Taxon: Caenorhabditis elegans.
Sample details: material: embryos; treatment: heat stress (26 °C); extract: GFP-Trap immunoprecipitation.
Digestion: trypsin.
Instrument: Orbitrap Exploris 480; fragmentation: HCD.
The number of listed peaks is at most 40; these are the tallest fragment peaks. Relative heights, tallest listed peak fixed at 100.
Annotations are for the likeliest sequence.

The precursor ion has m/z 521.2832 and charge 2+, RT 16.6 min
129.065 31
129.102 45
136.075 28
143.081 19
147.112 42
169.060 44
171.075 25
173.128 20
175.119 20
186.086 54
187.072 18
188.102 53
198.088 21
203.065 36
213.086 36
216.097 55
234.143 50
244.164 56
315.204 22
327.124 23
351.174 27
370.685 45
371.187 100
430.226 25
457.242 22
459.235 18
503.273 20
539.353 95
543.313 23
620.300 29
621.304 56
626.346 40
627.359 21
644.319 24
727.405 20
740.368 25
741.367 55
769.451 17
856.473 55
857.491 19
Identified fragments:
539.353 → y(5)+
856.473 → y(8)+
186.086 → b(2)+
129.102 → y(1)-H2O+
169.060 → b(2)-NH3+
147.112 → y(1)+
Leading candidate: GQSTEPPVVK [probable]
Mods: none
Calculated mass: 1040.5502 Da
Error: +1.6 ppm
Backbone bonds with an ion: 3 of 9
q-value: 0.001
Protein: Condensin-2 complex subunit hcp-6 (hcp-6, Q95Y84)
Position in protein: 1614-1623
Precursor neutral mass: 1040.552 Da